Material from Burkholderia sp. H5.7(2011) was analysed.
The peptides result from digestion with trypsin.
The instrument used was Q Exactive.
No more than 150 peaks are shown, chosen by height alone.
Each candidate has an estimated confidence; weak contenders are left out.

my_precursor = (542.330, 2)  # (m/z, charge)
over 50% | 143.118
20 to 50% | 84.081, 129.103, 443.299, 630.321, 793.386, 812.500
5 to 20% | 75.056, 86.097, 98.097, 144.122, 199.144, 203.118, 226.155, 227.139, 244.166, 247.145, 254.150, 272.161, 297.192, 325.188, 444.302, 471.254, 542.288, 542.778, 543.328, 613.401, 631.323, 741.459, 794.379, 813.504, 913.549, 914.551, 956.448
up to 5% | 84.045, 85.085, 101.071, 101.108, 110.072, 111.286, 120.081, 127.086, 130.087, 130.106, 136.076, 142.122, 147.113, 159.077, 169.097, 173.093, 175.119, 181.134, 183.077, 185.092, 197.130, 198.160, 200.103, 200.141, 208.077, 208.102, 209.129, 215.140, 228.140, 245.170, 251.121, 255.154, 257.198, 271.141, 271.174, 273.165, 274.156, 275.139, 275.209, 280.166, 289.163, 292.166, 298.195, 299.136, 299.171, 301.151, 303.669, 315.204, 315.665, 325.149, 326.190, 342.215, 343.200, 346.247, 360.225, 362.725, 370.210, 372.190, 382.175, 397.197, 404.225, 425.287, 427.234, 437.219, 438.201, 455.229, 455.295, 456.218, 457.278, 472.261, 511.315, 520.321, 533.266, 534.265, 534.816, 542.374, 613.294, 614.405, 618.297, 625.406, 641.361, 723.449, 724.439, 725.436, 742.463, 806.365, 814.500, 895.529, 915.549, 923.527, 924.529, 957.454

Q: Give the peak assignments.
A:
143.118 → a1
443.299 → y4
129.103 → y1-H2O
84.081 → immonium K-NH3
812.500 → y8
913.549 → y9
244.166 → a2
813.504 → y8 13C
297.192 → int(PAK)
254.150 → b2-H2O
272.161 → b2
914.551 → y9 13C
444.302 → y4 13C
325.188 → b3-H2O
613.401 → y6
741.459 → y7
144.122 → a1 13C
471.254 → b4
86.097 → immonium L/I
147.113 → y1
275.209 → y2
271.141 → int(AQA)
724.439 → y7-NH3
742.463 → y7 13C
101.108 → immonium K
372.190 → int(TAQA)
614.405 → y6 13C
200.103 → int(AQ)
725.436 → y7-NH3 13C
298.195 → int(PAK) 13C
814.500 → y8 13C2
370.210 → int(AQAV)
130.087 → y1-NH3
169.097 → int(PA)
343.200 → b3
425.287 → y4-H2O
326.190 → b3-H2O 13C
245.170 → a2 13C
101.071 → immonium Q
273.165 → b2 13C
130.106 → y1-H2O 13C
315.204 → a3
255.154 → b2-H2O 13C
299.171 → int(QAV)
472.261 → b4 13C
84.045 → immonium Q-NH3
200.141 → int(AK)
457.278 → y9^2
346.247 → y3
85.085 → immonium K-NH3 13C
641.361 → b6
257.198 → y2-H2O
362.725 → y7-NH3^2
915.549 → y9 13C2
301.151 → int(TAQ)
197.130 → int(VP)
173.093 → int(TA)

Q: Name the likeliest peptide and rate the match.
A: [Carbamidomethyl]-ITAQAVPAKK (prob. 0.85)

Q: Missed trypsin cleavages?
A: The missed-cleavage count is 1, with no cut after K9.

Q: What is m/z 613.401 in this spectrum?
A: The identity of the m/z 613.401 peak is y6: the last 6 residues (AVPAKK), charge 1+.

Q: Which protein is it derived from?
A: DNA-binding protein (BGV66_02630, A0A118VFC0, Burkholderia ubonensis), residues 101 to 110 (not unique: other genes encoding it, 1).